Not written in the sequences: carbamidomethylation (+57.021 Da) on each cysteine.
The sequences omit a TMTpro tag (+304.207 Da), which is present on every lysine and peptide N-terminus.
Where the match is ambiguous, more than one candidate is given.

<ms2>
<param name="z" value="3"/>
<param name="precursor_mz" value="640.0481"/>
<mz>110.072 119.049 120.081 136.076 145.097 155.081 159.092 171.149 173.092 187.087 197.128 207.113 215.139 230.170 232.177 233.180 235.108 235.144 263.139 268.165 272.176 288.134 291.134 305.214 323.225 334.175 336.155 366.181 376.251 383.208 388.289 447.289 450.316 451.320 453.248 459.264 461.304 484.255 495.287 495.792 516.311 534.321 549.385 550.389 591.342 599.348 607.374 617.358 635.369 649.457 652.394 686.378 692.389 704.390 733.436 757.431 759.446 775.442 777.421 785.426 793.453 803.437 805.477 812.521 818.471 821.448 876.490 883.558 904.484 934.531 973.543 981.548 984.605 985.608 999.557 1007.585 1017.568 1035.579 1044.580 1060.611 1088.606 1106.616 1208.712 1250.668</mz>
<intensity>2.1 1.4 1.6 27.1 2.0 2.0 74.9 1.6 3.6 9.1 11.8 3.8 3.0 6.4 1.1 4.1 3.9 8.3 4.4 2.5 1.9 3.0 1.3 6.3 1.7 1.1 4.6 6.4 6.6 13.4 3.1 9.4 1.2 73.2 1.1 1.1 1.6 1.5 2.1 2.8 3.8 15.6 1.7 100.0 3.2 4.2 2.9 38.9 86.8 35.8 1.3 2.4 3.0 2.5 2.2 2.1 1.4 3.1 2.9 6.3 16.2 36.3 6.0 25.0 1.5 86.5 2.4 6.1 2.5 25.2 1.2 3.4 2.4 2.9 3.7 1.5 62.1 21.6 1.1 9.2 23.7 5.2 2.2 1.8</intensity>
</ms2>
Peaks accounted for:
ion	m/z
y1 +K	451.320
y2 +V	550.389
y3 +V	649.457
y4 +Y	812.521
y5 +A	883.558
y6 +T	984.605
b1 +A	376.251
b2 +A	447.289
b3 +S	534.321
b4 +T	635.369
b5 +W	821.448
b6 +L	934.531
b7 +T	1035.579
b8 +A	1106.616
b3-H2O	516.311
b4-H2O	617.358
b5-H2O	803.437
b7-H2O	1017.568
b8-H2O	1088.606
a4	607.374
a5	793.453
a7	1007.585
TA-CO internal	145.097
TA-H2O internal	155.081
TA internal	173.092
LT-H2O internal	197.128
AY-CO internal	207.113
LT internal	215.139
AY internal	235.108
YV-CO internal	235.144
YV internal	263.139
TW internal	288.134
AYV internal	334.175
TAY internal	336.155
immonium Y	136.076
immonium W	159.092
cleaved tag	305.214
y6 13C	985.608
Peptide: AASTWLTAYVVK, 99%
Molecular formula: C78[13C]14H146N16[15N]4O23 | Theoretical neutral mass: 1917.1221 Da | Precursor mass error: +0.2 ppm | Bond coverage: 11 of 11 | Protein match: Complement C3 (C3, A0A9F2KVZ1) | Position in protein: 1063-1074 | Taxon: Python bivittatus

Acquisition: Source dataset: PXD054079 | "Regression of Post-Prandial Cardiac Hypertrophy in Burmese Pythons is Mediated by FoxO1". The analysed material came from Python bivittatus. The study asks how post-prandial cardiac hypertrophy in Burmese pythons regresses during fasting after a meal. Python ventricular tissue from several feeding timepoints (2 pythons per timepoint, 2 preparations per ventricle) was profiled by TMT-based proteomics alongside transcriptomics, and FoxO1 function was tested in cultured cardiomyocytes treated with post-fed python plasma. Sample details: material: heart ventricle tissue; mixed: pooled feeding timepoints (TMT multiplex). The proteins had been digested by trypsin. For these measurements the instrument was Q Exactive HF-X. Charge deconvolution was applied to those fragments whose charge was readable.